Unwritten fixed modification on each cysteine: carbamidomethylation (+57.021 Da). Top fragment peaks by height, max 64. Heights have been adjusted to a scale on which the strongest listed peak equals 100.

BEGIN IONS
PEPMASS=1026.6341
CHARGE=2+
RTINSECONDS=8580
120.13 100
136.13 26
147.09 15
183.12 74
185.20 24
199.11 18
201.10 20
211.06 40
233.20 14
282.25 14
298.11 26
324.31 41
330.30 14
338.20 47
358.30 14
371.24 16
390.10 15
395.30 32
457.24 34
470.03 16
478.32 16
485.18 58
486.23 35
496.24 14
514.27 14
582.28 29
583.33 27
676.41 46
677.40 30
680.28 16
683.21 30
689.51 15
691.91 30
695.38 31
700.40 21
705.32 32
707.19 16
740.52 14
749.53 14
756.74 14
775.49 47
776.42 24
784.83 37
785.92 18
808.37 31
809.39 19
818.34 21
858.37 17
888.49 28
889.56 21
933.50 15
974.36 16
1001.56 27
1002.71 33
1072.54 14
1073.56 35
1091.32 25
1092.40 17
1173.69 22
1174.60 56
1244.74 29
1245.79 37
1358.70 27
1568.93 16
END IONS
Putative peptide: [Gln->pyro-Glu]-QLLFPLLATALIVPYLKR, probability 0.99
Precursor error: -0.5 ppm
Intensity explained: 37%
Bonds covered: 11 of 17
Neutral mass: 2051.254 Da
Residues whose order the peaks leave open: Q1-L3, P14-R18
Ion assignments:
ion	m/z
imm. F	120.13
b4	485.18
b3	338.20
y6	775.49
y5	676.41
y14²⁺	784.83
a4	457.24
b7	808.37
b6	695.38
y11	1244.74
b5	582.28
y7	888.49
y8	1001.56
imm. Y	136.13
y6 13C	776.42
y10	1173.69
b7 13C	809.39
y9	1072.54

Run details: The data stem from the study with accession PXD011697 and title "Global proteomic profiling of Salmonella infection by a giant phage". Taxon: Salmonella phage SPN3US. Conditions of this sample: material: cells; medium: M9CA medium with glucose. Protease for the digest: trypsin. Spectra from Orbitrap Fusion Lumos. Low-resolution MS/MS; allow 0.5 m/z on fragment masses.